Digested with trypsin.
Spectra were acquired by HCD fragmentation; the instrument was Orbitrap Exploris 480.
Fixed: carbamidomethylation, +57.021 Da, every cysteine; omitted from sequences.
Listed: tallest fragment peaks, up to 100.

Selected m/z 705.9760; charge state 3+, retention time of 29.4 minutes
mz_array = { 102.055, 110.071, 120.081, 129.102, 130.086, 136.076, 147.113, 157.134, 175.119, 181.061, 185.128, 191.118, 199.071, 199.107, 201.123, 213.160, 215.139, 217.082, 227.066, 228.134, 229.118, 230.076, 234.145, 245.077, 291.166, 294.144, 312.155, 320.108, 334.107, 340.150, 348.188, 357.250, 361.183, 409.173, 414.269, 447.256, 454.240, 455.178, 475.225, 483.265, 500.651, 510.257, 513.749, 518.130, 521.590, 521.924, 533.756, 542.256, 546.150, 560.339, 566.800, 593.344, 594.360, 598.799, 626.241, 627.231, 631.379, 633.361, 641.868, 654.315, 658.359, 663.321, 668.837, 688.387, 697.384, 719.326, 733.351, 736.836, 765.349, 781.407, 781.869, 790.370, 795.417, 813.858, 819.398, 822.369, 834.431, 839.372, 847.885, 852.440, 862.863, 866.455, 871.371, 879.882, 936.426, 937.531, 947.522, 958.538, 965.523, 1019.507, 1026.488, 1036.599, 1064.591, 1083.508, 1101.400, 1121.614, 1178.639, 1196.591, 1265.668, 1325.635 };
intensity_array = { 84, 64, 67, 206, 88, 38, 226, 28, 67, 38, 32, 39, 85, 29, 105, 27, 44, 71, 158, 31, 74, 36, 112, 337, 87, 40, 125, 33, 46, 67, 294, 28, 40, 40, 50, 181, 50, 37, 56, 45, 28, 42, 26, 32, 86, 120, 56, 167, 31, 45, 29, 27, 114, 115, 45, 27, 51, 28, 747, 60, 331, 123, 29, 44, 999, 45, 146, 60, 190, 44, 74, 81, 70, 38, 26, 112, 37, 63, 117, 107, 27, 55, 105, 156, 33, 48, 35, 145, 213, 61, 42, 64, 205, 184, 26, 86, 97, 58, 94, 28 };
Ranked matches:
- EDIDNGM[Oxidation]ELGCAHPM[Oxidation]GPLK 0.99
Elemental formula: C86H138N24O32S3 | Theoretical neutral mass: 2114.9071 Da | Precursor mass error: -0.4 ppm | Explained intensity: 42% | Observed mass: 2114.906 Da
Identified fragments: 245.08 b2 | 658.36 y6 | 147.11 y1 | 129.10 y1-H2O | 765.35 y14++ | 1083.51 y10 | 542.26 y10++ | 227.07 b2-H2O | 879.88 y16++ | 733.35 y14-CH4SO++ | 663.32 y12++ | 847.89 y16-CH4SO++ | 598.80 y11++ | 594.36 y6-CH4SO | 822.37 y15++ | 871.37 y16-NH3++ | 130.09 y1-NH3 | 102.06 a1 | 790.37 y15-CH4SO++ | 217.08 a2 | 795.42 y7 | 340.15 b3-H2O | 110.07 imm H | 1019.51 y10-CH4SO | 736.84 y13++ | 654.32 y12-H2O++ | 1196.59 y11 | 866.46 y8 | 414.27 y4 | 334.11 int GM[Oxidation]E | 626.24 b6-H2O | 1026.49 y9 | 510.26 y10-CH4SO++ | 813.86 y15-NH3++ | 455.18 b4-H2O | 936.43 y17++ | 566.80 y11-CH4SO++ | 1325.64 y12 | 357.25 y3 | 627.23 b6-NH3 | 513.75 y9++
Probable co-eluting peptide: EPARPMVAIVGGSK/2 at m/z 706.39, with 234.15 y2 | 291.17 y3 | 348.19 y4 | 447.26 y5 | 454.24 b4 | 560.34 y6 | 631.38 y7 | 781.41 b7 | 852.44 b8 | 958.54 y10 | 965.52 b9 | 1064.59 b10 | 1121.61 b11 | 1178.64 b12 | 1265.67 b13